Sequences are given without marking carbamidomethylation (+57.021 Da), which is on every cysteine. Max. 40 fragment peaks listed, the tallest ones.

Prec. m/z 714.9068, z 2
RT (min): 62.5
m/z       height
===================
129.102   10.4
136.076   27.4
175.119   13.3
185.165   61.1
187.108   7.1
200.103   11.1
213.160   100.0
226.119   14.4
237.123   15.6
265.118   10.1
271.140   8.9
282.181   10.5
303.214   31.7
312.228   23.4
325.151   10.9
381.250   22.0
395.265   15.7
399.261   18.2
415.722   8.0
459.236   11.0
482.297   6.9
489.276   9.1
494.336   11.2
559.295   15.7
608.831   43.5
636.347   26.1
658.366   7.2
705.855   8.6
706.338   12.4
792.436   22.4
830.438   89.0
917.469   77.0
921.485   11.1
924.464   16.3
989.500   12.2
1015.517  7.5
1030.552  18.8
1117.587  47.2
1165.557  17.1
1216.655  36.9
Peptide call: IVVSLSPVTDDKR (99%)
Monoisotopic mass: 1427.7984 Da
Measured neutral mass: 1427.799 Da
Order not fixed by the main ion series: P7-D11
Peak labels: 175.119 (y1) | 185.165 (a2) | 187.108 (internal-VS) | 213.160 (b2) | 303.214 (y2) | 312.228 (b3) | 381.250 (b4-H2O) | 399.261 (b4) | 415.722 (y7++) | 459.236 (y8++) | 494.336 (b5-H2O) | 559.295 (y10++) | 608.831 (y11++) | 658.366 (y12++) | 830.438 (y7) | 917.469 (y8) | 1030.552 (y9) | 1117.587 (y10) | 1216.655 (y11)

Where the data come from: The study covers Caenorhabditis briggsae and Pristionchus pacificus. Sample details: material: whole animals (gravid adults); genotype: wild type; treatment: IgG control (rabbit IgG); time: adult; extract: immunoprecipitation. Protease for the digest: trypsin. The instrument in this experiment was Q Exactive Plus; ions were fragmented by HCD.